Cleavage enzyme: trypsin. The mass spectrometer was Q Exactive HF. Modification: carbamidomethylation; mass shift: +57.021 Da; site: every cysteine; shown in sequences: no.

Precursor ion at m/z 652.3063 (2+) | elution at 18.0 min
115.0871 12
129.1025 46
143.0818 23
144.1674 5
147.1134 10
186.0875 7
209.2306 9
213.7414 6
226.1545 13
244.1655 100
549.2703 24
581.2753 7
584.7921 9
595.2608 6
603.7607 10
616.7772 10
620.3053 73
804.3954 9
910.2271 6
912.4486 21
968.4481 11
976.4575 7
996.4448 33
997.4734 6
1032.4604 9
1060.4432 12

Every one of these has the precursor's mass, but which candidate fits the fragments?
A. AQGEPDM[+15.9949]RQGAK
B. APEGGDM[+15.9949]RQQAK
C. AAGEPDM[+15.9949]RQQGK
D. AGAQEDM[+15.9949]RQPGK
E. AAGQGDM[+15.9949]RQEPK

E fits best. Matched fragment ions of the b and y series: 2 for A, 2 for B, 4 for C, 3 for D and 8 for E.

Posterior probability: 99%
Peak identities: 147.11 = y1 | 244.17 = y2 | 804.40 = y6 | 976.46 = y8 | 581.28 = y10++ | 616.78 = y11++ | 143.08 = b2 | 1060.44 = b10 | 129.10 = y1-H2O | 226.15 = y2-H2O | 912.45 = y8-CH4SO | 549.27 = y10-CH4SO++ | 584.79 = y11-CH4SO++ | 996.44 = b10-CH4SO | 115.09 = a2 | 1032.46 = a10 | 620.31 = prec-CH4SO++